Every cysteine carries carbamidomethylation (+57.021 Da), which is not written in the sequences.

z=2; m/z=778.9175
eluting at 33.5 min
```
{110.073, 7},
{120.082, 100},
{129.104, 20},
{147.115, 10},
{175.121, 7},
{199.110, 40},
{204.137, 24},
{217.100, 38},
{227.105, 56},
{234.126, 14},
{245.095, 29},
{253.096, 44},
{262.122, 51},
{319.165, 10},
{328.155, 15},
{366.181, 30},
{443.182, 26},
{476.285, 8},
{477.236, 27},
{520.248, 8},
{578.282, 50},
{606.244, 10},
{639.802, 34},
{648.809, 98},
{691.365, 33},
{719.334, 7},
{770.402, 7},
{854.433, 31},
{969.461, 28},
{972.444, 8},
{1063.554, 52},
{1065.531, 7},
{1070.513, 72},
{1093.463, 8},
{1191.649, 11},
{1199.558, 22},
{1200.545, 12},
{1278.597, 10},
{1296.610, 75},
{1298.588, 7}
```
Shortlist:
1. DHLKPFLDDSTLR [0.75]
2. something else [0.25]
Observed mass: 1555.820 Da
Identified fragments:
110.073	imm(H)
120.082	imm(F)
175.121	y1
253.096	b2
366.181	b3
476.285	y4
770.402	parent-NH3^2
1063.554	y9
1191.649	y10

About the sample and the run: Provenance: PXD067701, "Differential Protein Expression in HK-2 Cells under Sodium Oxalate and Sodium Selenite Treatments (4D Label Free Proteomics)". Source organism: Homo sapiens. The sample: strain: HK-2; material: cells. Cleavage enzyme: trypsin. The instrument in this experiment was Q Exactive; ions were fragmented by HCD.